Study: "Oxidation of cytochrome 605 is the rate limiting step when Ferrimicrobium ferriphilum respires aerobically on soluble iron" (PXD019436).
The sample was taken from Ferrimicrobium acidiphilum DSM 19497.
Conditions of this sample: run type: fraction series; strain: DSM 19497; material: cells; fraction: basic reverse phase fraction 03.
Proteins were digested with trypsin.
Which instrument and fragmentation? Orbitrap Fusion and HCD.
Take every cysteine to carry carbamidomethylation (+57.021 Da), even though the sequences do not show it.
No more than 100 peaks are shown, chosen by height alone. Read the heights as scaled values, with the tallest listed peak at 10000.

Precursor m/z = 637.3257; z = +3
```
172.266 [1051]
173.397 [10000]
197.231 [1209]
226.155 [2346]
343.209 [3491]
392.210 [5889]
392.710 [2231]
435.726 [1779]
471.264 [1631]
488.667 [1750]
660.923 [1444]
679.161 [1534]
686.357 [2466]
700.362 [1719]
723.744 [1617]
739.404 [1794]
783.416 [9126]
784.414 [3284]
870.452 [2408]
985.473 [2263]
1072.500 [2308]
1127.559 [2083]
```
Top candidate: PKPTVSEVSDSPSQQPAR [near certain]
Molecular formula: C80H132N24O30
Monoisotopic mass: 1908.9541 Da
Mass error: +0.6 ppm
Share of listed intensity explained: 68%
Bond coverage: 9 of 17
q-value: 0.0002
Protein match: Anthranilate phosphoribosyltransferase (trpD, A0A0D8FU01)
Organism: Ferrimicrobium acidiphilum
Precursor neutral mass: 1908.955 Da
Residues the ladder does not order: P1-K2, P3-E7, S13-Q14, P16-R18
Assigned peaks:
343.209: y3+
471.264: y4+
686.357: y6+
783.416: y7+
392.210: y7++
870.452: y8+
435.726: y8++
985.473: y9+
1072.500: y10+
226.155: b2+
739.404: b7+
1127.559: b11+
392.710: y7++ isotope
784.414: y7+ isotope